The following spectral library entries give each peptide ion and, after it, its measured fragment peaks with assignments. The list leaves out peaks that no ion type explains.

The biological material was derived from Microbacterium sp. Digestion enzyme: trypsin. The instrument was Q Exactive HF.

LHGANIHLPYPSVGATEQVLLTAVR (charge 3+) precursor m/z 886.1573
185.092 7 internal-PS
223.155 23 a2
233.128 25 internal-PY-CO
251.150 100 b2
261.123 14 internal-PY
266.148 12 internal-PSV-H2O
284.160 5 internal-PSV
308.168 5 b3
345.224 15 y3
446.274 27 y4
493.254 17 b5
559.360 30 y5
606.337 46 b6
672.440 44 y6
715.398 12 a7
743.395 32 b7
771.509 21 y7
828.480 6 a8
856.478 54 b8
899.569 36 y8
1028.609 30 y9
1116.596 24 b10
1129.666 34 y10
1200.700 14 y11
1239.707 5 y12-H2O
1257.724 57 y12
1356.785 10 y13
1443.813 11 y14
1540.879 26 y15
1801.008 20 y17
Probability correct: 99%

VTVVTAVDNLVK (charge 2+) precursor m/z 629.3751
129.102 8 y1-H2O
130.087 9 y1-NH3
143.118 17 internal-AV-CO
147.113 13 y1
171.113 6 internal-AV
171.149 32 internal-VV-CO
173.093 9 internal-TA
173.129 67 a2
183.113 65 b2-H2O
199.145 17 internal-VV
200.139 9 internal-NL-CO
201.124 76 b2
228.135 8 internal-NL
246.180 10 y2
254.149 8 internal-VTA-H2O
272.161 8 internal-VTA
282.181 100 b3-H2O
300.192 25 b3
343.162 8 internal-DNL
371.266 7 a4
399.259 5 b4
442.233 9 internal-VDNL
473.309 15 y4
588.338 17 y5
687.404 23 y6
758.442 29 y7
859.490 89 y8
958.557 54 y9
1057.628 26 y10
1158.677 7 y11
Probability correct: 99%